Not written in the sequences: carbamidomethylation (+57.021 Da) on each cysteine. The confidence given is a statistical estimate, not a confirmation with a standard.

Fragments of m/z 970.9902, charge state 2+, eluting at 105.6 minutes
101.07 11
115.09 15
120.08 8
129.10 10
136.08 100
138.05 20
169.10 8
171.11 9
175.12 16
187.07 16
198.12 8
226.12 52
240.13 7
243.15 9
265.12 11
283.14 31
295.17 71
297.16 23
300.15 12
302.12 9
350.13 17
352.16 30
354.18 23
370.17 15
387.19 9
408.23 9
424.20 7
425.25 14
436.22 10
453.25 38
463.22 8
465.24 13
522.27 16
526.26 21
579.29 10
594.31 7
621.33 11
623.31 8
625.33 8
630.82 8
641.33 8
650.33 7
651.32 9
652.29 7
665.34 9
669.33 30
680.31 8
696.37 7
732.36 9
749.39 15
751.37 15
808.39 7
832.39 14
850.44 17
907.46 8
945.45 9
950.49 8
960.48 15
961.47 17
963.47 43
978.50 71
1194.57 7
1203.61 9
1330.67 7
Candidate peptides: {"VAGPQPAQTGAPQGSLGEYL": "99%"}
Modifications: none | Theoretical neutral mass: 1939.9640 Da | Error: +1.0 ppm | Intensity explained: 69% | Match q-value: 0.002 | Specificity: one end was not made by the enzyme | Order not fixed by the main ion series: V1-A2, G3-Q5, P6-A7, P12-Q13, G14-S15, L16-G17, Y19-L20
Interpreted peaks: immonium Q (101.07), immonium Y (136.08), PA internal (169.10), b2 (171.11), GE internal (187.07), PQ-28 internal (198.12), PQ internal (226.12), GPQ internal (283.14), y2 (295.17), QPA internal (297.16), LGE internal (300.15), GEY internal (350.13), AGPQ internal (354.18), PQGS internal (370.17), y3 (424.20), a5 (425.25), b5-17 (436.22), b5 (453.25), y4-18 (463.22), PQPAQ internal (522.27), PAQTGA internal (526.26), y5 (594.31), b7 (621.33), PQPAQT internal (623.31), b8-17 (732.36), b8 (749.39), b9 (850.44), b10 (907.46), y9-18 (945.45), b11-18 (960.48), b11-17 (961.47), y9 (963.47), b11 (978.50), b13 (1203.61)

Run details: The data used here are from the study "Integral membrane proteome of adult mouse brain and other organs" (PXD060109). The material is from Mus musculus. The proteins were cleaved with trypsin.